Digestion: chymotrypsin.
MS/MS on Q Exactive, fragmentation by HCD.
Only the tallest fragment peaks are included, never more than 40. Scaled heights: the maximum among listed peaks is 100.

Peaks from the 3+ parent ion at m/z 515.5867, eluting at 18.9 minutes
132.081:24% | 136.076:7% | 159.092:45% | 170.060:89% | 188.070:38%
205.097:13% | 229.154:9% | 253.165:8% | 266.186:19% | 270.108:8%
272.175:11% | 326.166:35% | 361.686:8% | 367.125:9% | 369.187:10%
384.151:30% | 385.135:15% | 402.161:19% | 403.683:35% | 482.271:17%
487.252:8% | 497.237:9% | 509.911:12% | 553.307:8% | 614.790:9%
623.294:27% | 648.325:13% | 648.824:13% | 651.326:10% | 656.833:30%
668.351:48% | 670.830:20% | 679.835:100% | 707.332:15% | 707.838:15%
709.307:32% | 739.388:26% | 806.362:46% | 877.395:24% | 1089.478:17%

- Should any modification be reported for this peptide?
  Yes, this peptide carries carbamidomethylation on C10.

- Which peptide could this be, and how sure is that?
  #1 WIRPDAPSRC(cam)TW [confident, 99%]

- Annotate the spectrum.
  imm W = 159.092, y_1 = 205.097, a_2 = 272.175, b_5-17^2 = 326.166, b_6-17^2 = 361.686, int RPD = 369.187, y_6^2 = 403.683, int IRPD = 482.271, prec-17^3 = 509.911, y_10^2 = 623.294, b_5-17 = 651.326, b_5 = 668.351, b_11^2 = 670.830, y_11^2 = 679.835, y_5 = 709.307, b_6 = 739.388, y_6 = 806.362, y_7 = 877.395, y_9 = 1089.478

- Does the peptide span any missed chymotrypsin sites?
  missed=1; after W1.

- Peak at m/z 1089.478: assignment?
  You are looking at y_9 at m/z 1089.478, which corresponds to the last 9 residues (PDAPSRCTW), charge 1+.